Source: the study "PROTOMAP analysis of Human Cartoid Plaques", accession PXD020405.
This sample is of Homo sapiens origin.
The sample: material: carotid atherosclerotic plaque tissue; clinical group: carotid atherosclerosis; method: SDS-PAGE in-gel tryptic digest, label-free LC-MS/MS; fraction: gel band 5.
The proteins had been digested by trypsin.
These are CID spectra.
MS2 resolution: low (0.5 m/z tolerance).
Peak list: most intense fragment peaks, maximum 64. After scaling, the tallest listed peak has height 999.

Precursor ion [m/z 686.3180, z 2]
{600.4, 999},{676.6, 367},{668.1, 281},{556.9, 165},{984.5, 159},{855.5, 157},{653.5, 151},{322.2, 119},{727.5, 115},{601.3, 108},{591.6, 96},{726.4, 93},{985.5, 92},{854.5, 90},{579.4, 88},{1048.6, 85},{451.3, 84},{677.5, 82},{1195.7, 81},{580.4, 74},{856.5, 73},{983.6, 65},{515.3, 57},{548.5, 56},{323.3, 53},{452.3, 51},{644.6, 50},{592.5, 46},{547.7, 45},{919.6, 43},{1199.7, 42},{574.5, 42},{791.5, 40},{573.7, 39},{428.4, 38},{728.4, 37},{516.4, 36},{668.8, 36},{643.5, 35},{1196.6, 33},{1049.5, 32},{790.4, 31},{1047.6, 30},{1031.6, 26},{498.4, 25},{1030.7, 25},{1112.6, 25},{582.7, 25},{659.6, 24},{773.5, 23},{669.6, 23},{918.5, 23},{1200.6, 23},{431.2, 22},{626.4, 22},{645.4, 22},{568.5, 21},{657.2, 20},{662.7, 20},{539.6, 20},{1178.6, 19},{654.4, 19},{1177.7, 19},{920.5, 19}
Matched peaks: 984.5 is y8, 773.5 is b6, 498.4 is b4-H2O, 556.9 is y9 2+ or b9 2+, 985.5 is y8 isotope
Best hit: QMQQQEHDSLK
Confidence: 0.90
Also possible: none close
Mods: none | Elemental formula: C55H90N18O21S | Calculated mass: 1370.6249 Da | Matched intensity: 9% | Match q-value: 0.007 | Source protein: Protein-cysteine N-palmitoyltransferase HHAT (HHAT, Q5VTY9) | Taxon: Homo sapiens | Order not fixed by the main ion series: Q1-Q3, Q4-E6, H7-K11